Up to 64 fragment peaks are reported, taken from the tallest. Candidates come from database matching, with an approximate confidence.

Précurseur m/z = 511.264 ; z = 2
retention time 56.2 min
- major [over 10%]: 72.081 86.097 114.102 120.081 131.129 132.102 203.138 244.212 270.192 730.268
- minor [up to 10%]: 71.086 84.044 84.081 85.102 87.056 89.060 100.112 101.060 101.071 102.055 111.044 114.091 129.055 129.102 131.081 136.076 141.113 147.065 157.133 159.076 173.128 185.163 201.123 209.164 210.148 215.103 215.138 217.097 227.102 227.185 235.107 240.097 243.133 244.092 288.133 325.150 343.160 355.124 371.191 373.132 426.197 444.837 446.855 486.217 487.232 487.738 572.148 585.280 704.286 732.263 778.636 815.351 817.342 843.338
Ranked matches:
- LEQDVFSAL, very strong
Modified residues: none
Formula: C46H72N10O16
Intensity explained: 42%
Bonds covered: 6 of 8
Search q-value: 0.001
Source protein: Mannose-1-phosphate guanylyltransferase regulatory subunit alpha (GMPPA, Q96IJ6)
Organism: Homo sapiens
Stretches of unproven order: L1-E2, F6-S7
Fragment assignments: {"imm(V)": 72.08, "imm(E-H2O)": 84.04, "imm(L/I)": 86.10, "imm(Q)": 101.07, "imm(E)": 102.06, "y1-H2O": 114.09, "imm(F)": 120.08, "y1": 132.10, "y2": 203.14, "a2": 215.14, "b2": 243.13, "internal QDV": 343.16, "internal EQD-H2O": 355.12, "b3": 371.19, "internal EQD": 373.13, "b4": 486.22, "b5": 585.28}

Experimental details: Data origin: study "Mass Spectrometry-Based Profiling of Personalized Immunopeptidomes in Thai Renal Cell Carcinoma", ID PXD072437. Taxonomy: Homo sapiens. Conditions of this sample: material: kidney tumour tissue; clinical group: renal cell carcinoma; extract: HLA class I immunopeptides (W6/32 immunoprecipitation); fraction: 6. Protease treatment was omitted before the peptides were measured. Spectra from Q Exactive HF.